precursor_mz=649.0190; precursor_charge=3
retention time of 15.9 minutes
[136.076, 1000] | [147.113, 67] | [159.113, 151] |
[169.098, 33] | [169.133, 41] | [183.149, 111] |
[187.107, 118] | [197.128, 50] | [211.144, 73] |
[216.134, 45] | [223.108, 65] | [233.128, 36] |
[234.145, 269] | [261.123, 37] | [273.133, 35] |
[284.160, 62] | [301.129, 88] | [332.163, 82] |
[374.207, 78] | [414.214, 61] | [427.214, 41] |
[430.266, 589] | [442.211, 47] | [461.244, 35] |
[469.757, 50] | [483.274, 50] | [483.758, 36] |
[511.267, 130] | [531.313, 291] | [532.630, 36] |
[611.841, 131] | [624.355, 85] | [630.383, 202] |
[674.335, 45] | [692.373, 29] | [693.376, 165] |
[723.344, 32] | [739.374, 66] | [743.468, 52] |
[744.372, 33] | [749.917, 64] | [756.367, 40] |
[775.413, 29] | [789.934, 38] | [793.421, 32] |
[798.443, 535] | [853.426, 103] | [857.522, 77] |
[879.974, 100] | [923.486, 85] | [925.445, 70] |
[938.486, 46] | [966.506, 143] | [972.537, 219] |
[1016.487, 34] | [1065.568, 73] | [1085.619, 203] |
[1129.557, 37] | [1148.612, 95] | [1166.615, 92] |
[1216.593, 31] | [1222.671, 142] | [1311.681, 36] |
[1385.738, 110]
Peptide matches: {"VSYPIYHIDNIVTPVSK": 0.99}
Modified residues: none | Chemical formula: C91H141N21O26 | Calculated monoisotopic mass: 1944.0357 Da | Explained intensity: 79% | Cleavages seen: 14 of 16 | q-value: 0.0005 | Observed mass: 1944.035 Da
Interpreted peaks:
[136.076, 1000] (imm(Y)) | [147.113, 67] (y1) | [159.113, 151] (a2) |
[169.098, 33] (b2-H2O) | [169.133, 41] (internal-PV-CO) | [183.149, 111] (internal-PI-CO) |
[187.107, 118] (b2) | [197.128, 50] (internal-PV) | [211.144, 73] (internal-PI) |
[216.134, 45] (y2-H2O) | [223.108, 65] (?) | [233.128, 36] (internal-YP-CO) |
[234.145, 269] (y2) | [261.123, 37] (internal-YP) | [273.133, 35] (internal-YH-CO) |
[284.160, 62] (internal-PVS) | [301.129, 88] (internal-YH) | [332.163, 82] (b3-H2O) |
[374.207, 78] (internal-YPI) | [414.214, 61] (internal-IYH) | [427.214, 41] (?) |
[430.266, 589] (y4) | [442.211, 47] (?) | [461.244, 35] (?) |
[469.757, 50] (?) | [483.274, 50] (?) | [483.758, 36] (?) |
[511.267, 130] (internal-PIYH) | [531.313, 291] (y5) | [532.630, 36] (y14^3+) |
[611.841, 131] (y11^2+) | [624.355, 85] (?) | [630.383, 202] (y6) |
[674.335, 45] (?) | [692.373, 29] (?) | [693.376, 165] (y12^2+) |
[723.344, 32] (?) | [739.374, 66] (internal-PIYHID) | [743.468, 52] (y7) |
[744.372, 33] (?) | [749.917, 64] (y13^2+) | [756.367, 40] (?) |
[775.413, 29] (?) | [789.934, 38] (y14-NH3^2+) | [793.421, 32] (?) |
[798.443, 535] (y14^2+) | [853.426, 103] (?) | [857.522, 77] (?) |
[879.974, 100] (y15^2+) | [923.486, 85] (y16^2+) | [925.445, 70] (?) |
[938.486, 46] (?) | [966.506, 143] (?) | [972.537, 219] (y9) |
[1016.487, 34] (?) | [1065.568, 73] (?) | [1085.619, 203] (y10) |
[1129.557, 37] (?) | [1148.612, 95] (?) | [1166.615, 92] (?) |
[1216.593, 31] (?) | [1222.671, 142] (y11) | [1311.681, 36] (?) |
[1385.738, 110] (y12)

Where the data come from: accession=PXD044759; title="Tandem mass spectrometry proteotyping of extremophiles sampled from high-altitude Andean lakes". Experimental condition: organism: unclassified Chromatiaceae bacterium; strain: isolate SS13; material: cells. Proteins were digested with trypsin. The spectra were recorded on Q Exactive HF.